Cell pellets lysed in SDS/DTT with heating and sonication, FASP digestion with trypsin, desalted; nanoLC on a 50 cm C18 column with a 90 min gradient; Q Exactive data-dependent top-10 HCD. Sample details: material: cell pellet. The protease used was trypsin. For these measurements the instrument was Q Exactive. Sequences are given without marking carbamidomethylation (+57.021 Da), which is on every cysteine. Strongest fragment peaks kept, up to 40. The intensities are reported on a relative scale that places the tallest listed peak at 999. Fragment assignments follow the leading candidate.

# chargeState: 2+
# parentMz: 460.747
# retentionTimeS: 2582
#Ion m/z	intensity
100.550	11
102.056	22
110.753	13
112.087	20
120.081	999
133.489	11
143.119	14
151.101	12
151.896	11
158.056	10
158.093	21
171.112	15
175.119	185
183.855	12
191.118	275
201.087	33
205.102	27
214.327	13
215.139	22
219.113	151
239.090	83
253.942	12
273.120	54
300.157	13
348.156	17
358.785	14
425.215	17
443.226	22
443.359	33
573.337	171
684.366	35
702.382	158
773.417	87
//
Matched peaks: 175.12 -> y1 +R, 573.34 -> y5, 702.38 -> y6 +E, 773.42 -> y7 +A, 219.11 -> b2 +FA, 348.16 -> b3 +E, 158.09 -> y1-NH3, 273.12 -> y2-NH3, 684.37 -> y6-H2O, 443.23 -> b4-H2O, 191.12 -> a2, 143.12 -> int LG-CO, 171.11 -> int LG, 201.09 -> int AE, 300.16 -> int ELG, 102.06 -> immonium E, 112.09 -> immonium R-NH3, 120.08 -> immonium F
Candidate: FAELGLDR
Confidence in the match: 98%
Molecular formula: C41H65N11O13
Matched intensity: 88%
Cleavages seen: 4 of 7
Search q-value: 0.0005
Protein: Tyrosine-protein kinase G-rich domain-containing protein (HMPREF9195_00263, A0AA87NMZ6)
Precursor neutral mass: 919.479 Da
Residues the ladder does not order: L4-D7